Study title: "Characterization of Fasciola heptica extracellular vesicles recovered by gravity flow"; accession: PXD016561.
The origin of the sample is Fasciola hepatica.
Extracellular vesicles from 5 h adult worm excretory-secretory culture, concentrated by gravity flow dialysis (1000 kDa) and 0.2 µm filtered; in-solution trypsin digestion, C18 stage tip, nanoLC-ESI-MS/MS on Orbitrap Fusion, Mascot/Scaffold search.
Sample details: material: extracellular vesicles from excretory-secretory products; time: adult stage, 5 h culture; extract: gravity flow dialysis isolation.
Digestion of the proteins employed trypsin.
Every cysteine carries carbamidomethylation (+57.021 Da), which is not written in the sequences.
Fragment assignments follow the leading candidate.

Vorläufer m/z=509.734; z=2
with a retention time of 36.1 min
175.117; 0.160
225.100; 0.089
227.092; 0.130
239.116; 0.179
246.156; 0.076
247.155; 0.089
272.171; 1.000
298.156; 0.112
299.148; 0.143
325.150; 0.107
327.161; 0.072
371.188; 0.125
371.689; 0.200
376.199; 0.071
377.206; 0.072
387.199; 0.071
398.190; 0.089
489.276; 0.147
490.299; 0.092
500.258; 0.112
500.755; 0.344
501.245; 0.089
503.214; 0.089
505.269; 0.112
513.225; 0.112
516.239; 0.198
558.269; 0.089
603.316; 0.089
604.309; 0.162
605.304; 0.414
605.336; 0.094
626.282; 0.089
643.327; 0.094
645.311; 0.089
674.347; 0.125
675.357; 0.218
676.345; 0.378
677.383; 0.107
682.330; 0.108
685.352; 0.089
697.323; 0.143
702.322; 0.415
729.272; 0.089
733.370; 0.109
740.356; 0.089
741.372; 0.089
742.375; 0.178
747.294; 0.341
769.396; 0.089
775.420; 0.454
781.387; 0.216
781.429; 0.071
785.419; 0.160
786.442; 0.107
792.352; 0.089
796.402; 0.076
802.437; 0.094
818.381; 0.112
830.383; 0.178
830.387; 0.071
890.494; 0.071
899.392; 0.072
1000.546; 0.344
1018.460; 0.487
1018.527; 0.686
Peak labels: 175.117 = y1 | 272.171 = y2 | 387.199 = y3 | 516.239 = y4 | 702.322 = y5 | 830.383 = y6 | 747.294 = b6 | 899.392 = y7-H2O | 729.272 = b6-H2O | 1018.460 = precursor
Peptide call: TSQWEDPR (prob. 99%)
Modified residues: none; Molecular formula: C43H63N13O16; Explained intensity: 27%; Bond coverage: 6 of 7; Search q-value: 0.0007; Protein match: E3 ubiquitin-protein ligase (D915_007478, A0A4E0R1D9); Taxon: Fasciola hepatica; Order taken from the database: T1-S2